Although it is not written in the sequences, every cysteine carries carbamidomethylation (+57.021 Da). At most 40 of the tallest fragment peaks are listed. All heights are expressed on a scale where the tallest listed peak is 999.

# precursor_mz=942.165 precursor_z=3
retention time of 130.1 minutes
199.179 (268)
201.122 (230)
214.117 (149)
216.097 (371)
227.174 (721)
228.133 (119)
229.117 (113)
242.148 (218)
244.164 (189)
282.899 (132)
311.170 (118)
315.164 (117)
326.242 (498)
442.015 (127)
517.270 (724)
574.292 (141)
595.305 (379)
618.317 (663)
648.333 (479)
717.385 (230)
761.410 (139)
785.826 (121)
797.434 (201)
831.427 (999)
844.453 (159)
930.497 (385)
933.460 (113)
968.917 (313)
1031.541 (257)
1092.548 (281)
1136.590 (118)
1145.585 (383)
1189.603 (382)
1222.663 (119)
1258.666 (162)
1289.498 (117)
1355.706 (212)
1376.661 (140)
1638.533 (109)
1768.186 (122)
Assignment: ILVLGGDEPTNINTELNTVNVTPSASR [high]
Matched intensity: 64%
Bond coverage: 12 of 26
Organism: Sparus aurata
Residues whose order the peaks leave open: L4-E8, P9-I12, N13-E15, P23-R27
Explained peaks: 517.270 = y(5) | 618.317 = y(6) | 717.385 = y(7) | 831.427 = y(8) | 930.497 = y(9) | 1031.541 = y(10) | 1145.585 = y(11) | 1258.666 = y(12) | 227.174 = b(2) | 326.242 = b(3) | 797.434 = b(8) | 1222.663 = b(12) | 1092.548 = b(11)-NH3 | 199.179 = a(2) | 201.122 = TV internal | 214.117 = VN internal | 216.097 = TN internal | 228.133 = NI internal | 315.164 = NTV internal

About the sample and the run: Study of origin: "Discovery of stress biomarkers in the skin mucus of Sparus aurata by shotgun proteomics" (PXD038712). Taxonomy: Sparus aurata. Cleavage enzyme: trypsin. For these measurements the instrument was Q Exactive.